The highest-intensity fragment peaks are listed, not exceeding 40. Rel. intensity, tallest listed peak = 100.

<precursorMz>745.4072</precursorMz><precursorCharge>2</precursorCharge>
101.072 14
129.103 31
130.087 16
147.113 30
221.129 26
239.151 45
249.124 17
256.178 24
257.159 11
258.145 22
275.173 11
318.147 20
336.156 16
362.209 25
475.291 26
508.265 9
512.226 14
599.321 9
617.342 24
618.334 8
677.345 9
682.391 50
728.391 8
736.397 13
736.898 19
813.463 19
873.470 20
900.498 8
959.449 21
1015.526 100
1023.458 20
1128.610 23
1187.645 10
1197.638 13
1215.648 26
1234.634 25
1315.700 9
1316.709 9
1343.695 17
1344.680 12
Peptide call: VRPYTPVSDLSQK, 99%
Mass error: +4.2 ppm
Cleavages seen: 8 of 12
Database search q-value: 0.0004
From protein: NADH-cytochrome b5 reductase 2 (MCR1, P36060)
Residues: 103-115
Neutral mass: 1488.800 Da
Marked peaks: b9 1015.526 | b2-17 239.151 | y1-18 129.103 | y1 147.113 | b11 1215.648 | y4 475.291 | y11 1234.634 | y3 362.209 | b2 256.178 | b5 617.342 | b10 1128.610 | y2-17 258.145 | y8 873.470 | b7 813.463 | p-17^2+ 736.898 | b12 1343.695 | y1-17 130.087 | immonium Q 101.072 | p-18^2+ 736.397 | b11-18 1197.638 | y2 275.173 | a11 1187.645 | y6 677.345 | b9^2+ 508.265 | a12 13C 1316.709 | a12 1315.700 | b8 900.498

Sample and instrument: This one is from Saccharomyces cerevisiae. Experimental condition: material: mitochondria; genotype: wild type; method: Orbitrap Exploris 480, DDA positive mode. The digesting enzyme was trypsin. Which fragmentation method? HCD.